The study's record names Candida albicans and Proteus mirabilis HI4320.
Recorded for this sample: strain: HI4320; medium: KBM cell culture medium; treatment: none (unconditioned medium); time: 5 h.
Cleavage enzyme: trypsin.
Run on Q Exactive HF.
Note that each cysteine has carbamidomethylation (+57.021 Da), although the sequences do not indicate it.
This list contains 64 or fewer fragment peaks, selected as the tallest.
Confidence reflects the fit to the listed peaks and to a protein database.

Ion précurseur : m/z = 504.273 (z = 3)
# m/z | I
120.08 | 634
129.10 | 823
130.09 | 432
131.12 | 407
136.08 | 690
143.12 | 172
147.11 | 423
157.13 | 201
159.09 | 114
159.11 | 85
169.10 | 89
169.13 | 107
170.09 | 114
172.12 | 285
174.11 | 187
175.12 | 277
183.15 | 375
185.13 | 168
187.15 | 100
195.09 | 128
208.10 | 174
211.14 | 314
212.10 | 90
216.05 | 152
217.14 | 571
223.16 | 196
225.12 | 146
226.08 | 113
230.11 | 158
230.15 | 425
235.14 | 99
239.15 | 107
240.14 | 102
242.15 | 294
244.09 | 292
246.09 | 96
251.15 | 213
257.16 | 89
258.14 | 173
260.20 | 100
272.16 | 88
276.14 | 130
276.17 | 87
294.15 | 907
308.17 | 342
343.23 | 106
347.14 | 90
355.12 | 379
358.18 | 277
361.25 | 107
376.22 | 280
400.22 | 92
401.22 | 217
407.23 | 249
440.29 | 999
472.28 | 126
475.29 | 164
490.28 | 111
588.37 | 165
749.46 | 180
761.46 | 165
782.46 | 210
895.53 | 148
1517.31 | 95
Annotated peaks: y1 (147.11), y3 (376.22), y4 (475.29), y5 (588.37), y7 (782.46), y8 (895.53), b2 (242.15), y1-18 (129.10), y1-17 (130.09), y2-18 (257.16), y2-17 (258.14), b2-17 (225.12)
Putative peptide: LQENMIGHLVTQK
Estimated confidence: near certain, 99%
Mods: none; Share of listed intensity explained: 22%; Bond coverage: 7 of 12; Organism: Proteus mirabilis; Neutral mass: 1509.797 Da